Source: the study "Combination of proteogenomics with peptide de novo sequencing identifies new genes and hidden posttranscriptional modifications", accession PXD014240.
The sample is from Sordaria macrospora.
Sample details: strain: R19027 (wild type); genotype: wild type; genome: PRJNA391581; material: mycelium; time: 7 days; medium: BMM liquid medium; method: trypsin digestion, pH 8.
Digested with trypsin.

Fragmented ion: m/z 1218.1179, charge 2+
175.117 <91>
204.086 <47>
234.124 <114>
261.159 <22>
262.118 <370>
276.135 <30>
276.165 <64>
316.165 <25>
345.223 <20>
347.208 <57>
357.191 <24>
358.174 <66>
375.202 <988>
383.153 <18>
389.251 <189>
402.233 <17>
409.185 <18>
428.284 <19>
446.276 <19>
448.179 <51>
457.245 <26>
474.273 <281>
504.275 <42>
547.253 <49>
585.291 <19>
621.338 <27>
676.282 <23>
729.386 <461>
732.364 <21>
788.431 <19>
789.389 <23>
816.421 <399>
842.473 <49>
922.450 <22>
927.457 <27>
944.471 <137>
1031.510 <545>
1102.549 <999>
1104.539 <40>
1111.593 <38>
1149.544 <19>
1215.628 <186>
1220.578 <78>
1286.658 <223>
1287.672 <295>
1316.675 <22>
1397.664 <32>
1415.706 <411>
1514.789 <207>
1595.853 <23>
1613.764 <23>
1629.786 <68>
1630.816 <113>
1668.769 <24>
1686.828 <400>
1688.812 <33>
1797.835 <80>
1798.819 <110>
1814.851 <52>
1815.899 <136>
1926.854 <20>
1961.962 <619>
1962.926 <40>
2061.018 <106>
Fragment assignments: y1 (175.117), a2 (234.124), internal-FL (261.159), b2 (262.118), internal-FQ (276.135), y2 (276.165), a3 (347.208), b3-H2O (357.191), b3-NH3 (358.174), b3 (375.202), y3 (389.251), a4 (446.276), internal-FQGD (448.179), b4-NH3 (457.245), b4 (474.273), y4 (504.275), b5 (621.338), y6 (729.386), b6-NH3 (732.364), b7-NH3 (789.389), y7 (816.421), y8-NH3 (927.457), y8 (944.471), y9 (1031.510), y10 (1102.549), b10 (1149.544), y11 (1215.628), b11 (1220.578), y12 (1286.658), y12 iso1 (1287.672), y13 (1415.706), y14 (1514.789), y15 (1629.786), y16 (1686.828), b16-H2O (1688.812), y17-NH3 (1797.835), y18 (1961.962), y19 (2061.018)
ID: NFLVFQGDVEAIASQSPQDLTR
Probability: 0.99
Alternatives: none in contention
Mods: none; Precursor error: +3.4 ppm; Share of listed intensity explained: 88%; Protein: Structural maintenance of chromosomes protein (SMACR_04013, A0A8S8ZMK8); Species: Sordaria macrospora; Stretches of unproven order: N1-F2, P17-Q18